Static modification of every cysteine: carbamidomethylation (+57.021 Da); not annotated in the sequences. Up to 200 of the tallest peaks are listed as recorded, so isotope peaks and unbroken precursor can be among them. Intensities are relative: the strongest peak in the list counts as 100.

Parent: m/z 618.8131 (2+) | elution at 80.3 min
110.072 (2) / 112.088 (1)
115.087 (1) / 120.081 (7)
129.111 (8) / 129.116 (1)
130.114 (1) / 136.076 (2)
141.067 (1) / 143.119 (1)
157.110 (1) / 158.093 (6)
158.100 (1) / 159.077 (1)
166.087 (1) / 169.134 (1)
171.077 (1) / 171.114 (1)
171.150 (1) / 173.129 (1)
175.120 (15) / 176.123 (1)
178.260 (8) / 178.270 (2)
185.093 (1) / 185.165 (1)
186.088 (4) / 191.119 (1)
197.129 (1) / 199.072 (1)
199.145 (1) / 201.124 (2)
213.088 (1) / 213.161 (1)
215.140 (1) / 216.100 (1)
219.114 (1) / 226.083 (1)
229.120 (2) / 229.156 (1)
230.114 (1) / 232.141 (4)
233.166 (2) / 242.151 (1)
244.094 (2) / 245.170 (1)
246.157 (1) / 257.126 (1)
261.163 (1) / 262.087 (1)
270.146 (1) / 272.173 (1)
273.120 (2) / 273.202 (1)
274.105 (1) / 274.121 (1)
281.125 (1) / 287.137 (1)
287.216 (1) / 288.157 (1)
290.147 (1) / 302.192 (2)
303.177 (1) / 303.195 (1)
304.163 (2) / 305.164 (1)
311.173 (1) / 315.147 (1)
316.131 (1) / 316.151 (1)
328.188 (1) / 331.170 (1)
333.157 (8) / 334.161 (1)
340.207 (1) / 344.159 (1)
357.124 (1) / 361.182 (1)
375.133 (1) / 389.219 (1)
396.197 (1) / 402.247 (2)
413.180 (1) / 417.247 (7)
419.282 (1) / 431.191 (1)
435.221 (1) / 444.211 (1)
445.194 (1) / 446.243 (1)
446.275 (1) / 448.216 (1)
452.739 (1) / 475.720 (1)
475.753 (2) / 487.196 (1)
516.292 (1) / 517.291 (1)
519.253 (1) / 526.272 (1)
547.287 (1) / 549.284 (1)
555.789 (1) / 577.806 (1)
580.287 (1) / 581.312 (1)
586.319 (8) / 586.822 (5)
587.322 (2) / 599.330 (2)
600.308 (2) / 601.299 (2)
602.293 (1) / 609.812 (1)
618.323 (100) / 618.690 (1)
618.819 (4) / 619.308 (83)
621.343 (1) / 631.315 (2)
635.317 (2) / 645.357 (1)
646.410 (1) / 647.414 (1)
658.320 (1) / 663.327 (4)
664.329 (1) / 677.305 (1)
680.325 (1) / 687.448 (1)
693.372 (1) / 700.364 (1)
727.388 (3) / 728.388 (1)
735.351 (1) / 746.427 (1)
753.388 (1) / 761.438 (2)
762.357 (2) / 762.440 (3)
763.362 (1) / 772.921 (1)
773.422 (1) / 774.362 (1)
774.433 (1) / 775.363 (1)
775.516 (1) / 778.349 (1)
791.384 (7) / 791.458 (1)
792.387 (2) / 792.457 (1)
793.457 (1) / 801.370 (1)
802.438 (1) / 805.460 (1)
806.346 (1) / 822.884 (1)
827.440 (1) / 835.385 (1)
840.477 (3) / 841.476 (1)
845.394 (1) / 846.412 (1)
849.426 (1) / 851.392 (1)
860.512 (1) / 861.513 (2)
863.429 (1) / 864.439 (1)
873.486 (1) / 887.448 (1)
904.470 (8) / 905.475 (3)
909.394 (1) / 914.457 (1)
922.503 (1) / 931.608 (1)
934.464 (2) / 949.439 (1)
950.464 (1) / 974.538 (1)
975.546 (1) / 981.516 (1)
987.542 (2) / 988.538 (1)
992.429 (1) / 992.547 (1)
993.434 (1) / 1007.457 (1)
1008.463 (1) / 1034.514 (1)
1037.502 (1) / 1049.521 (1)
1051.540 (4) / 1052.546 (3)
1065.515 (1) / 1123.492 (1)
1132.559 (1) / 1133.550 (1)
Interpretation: NAFLQNM(+15.99)GIGR, high
Modified residues: oxidation on M7; Molecular formula: C52H85N17O16S; Mass error: +2.9 ppm; Explained intensity: 23%; From protein: L-seryl-tRNA(Ser) selenium transferase protein (selA, Q2K0Y3); Residues: 232-242; Neutral mass: 1235.612 Da; Order taken from the database: N1-A2, G8-I9
Annotation: 112.088 is R-NH3 immonium | 120.081 is F immonium | 157.110 is y1-H2O | 158.093 is a2 | 175.120 is y1 | 176.123 is y1 isotope | 186.088 is b2 | 232.141 is y2 | 315.147 is b3-H2O | 316.131 is b3-NH3 | 333.157 is b3 | 334.161 is b3 isotope | 389.219 is internal-FLQ | 396.197 is y7++ | 402.247 is y4 | 446.243 is b4 | 452.739 is y8++ | 526.272 is y9++ | 549.284 is y5 | 599.330 is y6-CH4SO | 609.812 is p-H2O++ | 663.327 is y6 | 664.329 is y6 isotope | 727.388 is y7-CH4SO | 728.388 is y7-CH4SO isotope | 774.362 is y7-NH3 | 775.363 is y7-NH3 isotope | 791.384 is y7 | 792.387 is y7 isotope | 835.385 is b7 | 840.477 is y8-CH4SO | 841.476 is y8-CH4SO isotope | 887.448 is y8-NH3 | 904.470 is y8 | 905.475 is y8 isotope | 987.542 is y9-CH4SO | 988.538 is y9-CH4SO isotope | 1034.514 is y9-NH3 | 1051.540 is y9 | 1052.546 is y9 isotope

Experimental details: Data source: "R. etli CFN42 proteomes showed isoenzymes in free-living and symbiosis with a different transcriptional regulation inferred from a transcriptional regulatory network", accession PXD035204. The biological material was derived from Rhizobium etli CFN 42. The sample: strain: CFN42; material: bacteroids from root nodules; setting: symbiosis with Phaseolus vulgaris; time: 18 days post-inoculation. Digestion: trypsin. The spectra come from LTQ, and fragmentation was by HCD.